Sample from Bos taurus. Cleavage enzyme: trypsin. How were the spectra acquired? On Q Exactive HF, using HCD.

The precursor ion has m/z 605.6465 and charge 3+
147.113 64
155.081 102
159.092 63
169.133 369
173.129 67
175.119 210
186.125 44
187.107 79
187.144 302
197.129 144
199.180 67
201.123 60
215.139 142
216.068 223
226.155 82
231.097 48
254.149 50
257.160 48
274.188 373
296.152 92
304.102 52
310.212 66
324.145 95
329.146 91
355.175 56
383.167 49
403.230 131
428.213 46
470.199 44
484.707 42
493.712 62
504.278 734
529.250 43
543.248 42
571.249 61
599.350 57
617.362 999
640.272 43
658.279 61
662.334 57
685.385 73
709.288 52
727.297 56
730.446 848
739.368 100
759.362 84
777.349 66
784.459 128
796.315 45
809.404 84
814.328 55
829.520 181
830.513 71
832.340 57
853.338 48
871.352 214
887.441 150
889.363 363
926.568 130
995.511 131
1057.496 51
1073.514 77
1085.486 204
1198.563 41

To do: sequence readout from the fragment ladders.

With a charge of 3+, the precursor at m/z 605.6465 amounts to 1813.918 Da as a neutral molecule.

Stepping through the y ions from the C-terminus, beginning from water plus a proton (19.018):
y1 175.119: +156.101 = R
y2 274.188: +99.069 = V
y3 403.230: +129.042 = E
y4 504.278: +101.048 = T
y5 617.362: +113.084 = L/I
y6 730.446: +113.084 = L/I
y7 829.520: +99.074 = V
y8 926.568: +97.048 = P
Last y ion to whole peptide (MH+): 888.36 = a stretch that the mass alone does not identify

b series from the N-terminal end, starting value H+ (1.007):
b ion 383.167: +382.160 = a stretch that the mass alone does not identify
b ion 470.199: +87.032 = S
b ion 571.249: +101.050 = T
b ion 658.279: +87.030 = S
b ion 832.340: +174.061 = tentatively S + S
b ion 889.363: +57.023 = G
b ion 1085.486: +196.123 = a gap that may be P + V (this step gives no order)
b ion 1198.563: +113.077 = L/I

Partial sequence: <gap 382.160>STS<gap 174.061>GPVLLTEVR. Any L could be I.

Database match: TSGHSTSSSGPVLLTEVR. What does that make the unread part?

Gap 382.160 -> TSGH (382.160)
Gap 174.061 -> SS (174.064)
The whole peptide comes to 1813.917 Da, against 1813.918 measured.

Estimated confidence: high
Interpreted peaks: 155.081 (internal-GP), 169.133 (internal-PV-CO), 175.119 (y1), 187.144 (internal-LT-CO), 197.129 (internal-PV), 215.139 (internal-LT), 231.097 (internal-TE), 254.149 (internal-GPV), 257.160 (y2-NH3), 274.188 (y2), 310.212 (internal-PVL), 329.146 (internal-SSGP), 355.175 (a4), 383.167 (b4), 403.230 (y3), 470.199 (b5), 484.707 (b11-H2O^2+), 493.712 (b11^2+), 504.278 (y4), 543.248 (b12^2+), 571.249 (b6), 599.350 (y5-H2O), 617.362 (y5), 640.272 (b7-H2O), 658.279 (b7), 727.297 (b8-H2O), 730.446 (y6), 814.328 (b9-H2O), 829.520 (y7), 832.340 (b9), 871.352 (b10-H2O), 889.363 (b10), 926.568 (y8), 1057.496 (a12), 1085.486 (b12), 1198.563 (b13)